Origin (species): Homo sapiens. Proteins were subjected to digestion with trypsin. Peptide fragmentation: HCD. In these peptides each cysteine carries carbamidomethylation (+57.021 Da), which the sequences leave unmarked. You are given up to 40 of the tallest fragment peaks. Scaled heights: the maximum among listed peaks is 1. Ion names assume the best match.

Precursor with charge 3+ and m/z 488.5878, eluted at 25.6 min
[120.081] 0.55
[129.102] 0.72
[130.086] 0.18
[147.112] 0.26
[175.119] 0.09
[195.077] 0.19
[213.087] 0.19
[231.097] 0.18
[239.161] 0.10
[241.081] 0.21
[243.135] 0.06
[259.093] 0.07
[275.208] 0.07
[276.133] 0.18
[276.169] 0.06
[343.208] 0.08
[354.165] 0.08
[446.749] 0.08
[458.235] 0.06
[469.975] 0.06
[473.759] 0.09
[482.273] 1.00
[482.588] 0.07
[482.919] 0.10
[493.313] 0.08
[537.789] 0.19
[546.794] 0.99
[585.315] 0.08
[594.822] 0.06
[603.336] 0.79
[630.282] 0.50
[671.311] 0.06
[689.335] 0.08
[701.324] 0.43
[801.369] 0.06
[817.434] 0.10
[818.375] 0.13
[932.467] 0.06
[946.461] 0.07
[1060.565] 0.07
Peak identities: [(482.273, "y8++"), (546.794, "y9++"), (603.336, "y10++"), (129.102, "y1-H2O"), (120.081, "immonium F"), (147.112, "y1"), (241.081, "b2-H2O"), (537.789, "y9-H2O++"), (231.097, "a2"), (130.086, "y1-NH3"), (482.919, "p-H2O+++ 13C"), (473.759, "y8-NH3++"), (446.749, "y7++"), (354.165, "b3-H2O"), (493.313, "y4"), (275.208, "y2"), (482.588, "p-H2O+++"), (259.093, "b2"), (243.135, "EL internal"), (594.822, "y10-NH3++"), (276.169, "FK internal")]
Peptide call: EELEARDQAFKK
Chance of being right: 0.99
Mods: none
Calculated monoisotopic mass: 1462.7416 Da
Mass error: -0.0 ppm
Residues whose order the peaks leave open: R6-Q8, A9-F10